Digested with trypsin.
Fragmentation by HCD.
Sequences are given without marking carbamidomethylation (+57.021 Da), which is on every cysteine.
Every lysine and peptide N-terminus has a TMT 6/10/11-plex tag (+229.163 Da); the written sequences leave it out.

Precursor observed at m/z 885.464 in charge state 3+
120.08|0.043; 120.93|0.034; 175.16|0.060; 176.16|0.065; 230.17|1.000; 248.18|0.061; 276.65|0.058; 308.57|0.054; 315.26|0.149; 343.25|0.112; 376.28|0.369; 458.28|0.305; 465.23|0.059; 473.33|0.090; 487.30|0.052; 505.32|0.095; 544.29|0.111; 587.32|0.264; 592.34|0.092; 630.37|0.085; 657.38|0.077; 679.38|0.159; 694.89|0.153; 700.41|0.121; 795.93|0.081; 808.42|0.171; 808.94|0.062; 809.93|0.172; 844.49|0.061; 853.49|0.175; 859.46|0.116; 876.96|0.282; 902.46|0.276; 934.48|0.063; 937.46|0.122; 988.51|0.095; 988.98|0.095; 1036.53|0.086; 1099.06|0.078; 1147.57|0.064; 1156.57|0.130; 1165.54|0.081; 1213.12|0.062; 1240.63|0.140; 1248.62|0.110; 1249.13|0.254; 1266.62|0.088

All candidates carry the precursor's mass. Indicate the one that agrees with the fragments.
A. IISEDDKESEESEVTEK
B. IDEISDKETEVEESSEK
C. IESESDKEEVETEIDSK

Option B. b and y ion matches: 10 for A, 22 for B and 3 for C.

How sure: secure
Ion assignments:
cleaved tag: 230.17
a1+: 315.26
b1+: 343.25
y1+: 376.28
b2+: 458.28
y2+: 505.32
b3+: 587.32
y3+: 592.34
b7++: 630.37
y4+: 679.38
b8++: 694.89
b4+: 700.41
y5+: 808.42
b10++: 809.93
b11++: 859.46
y11++: 876.96
b6+: 902.46
y12++: 934.48
y6+: 937.46
b13++: 988.51
y7+: 1036.53
y15++: 1099.06
y8-H2O+: 1147.57
y16++: 1156.57
y9-H2O+: 1248.62
y9+: 1266.62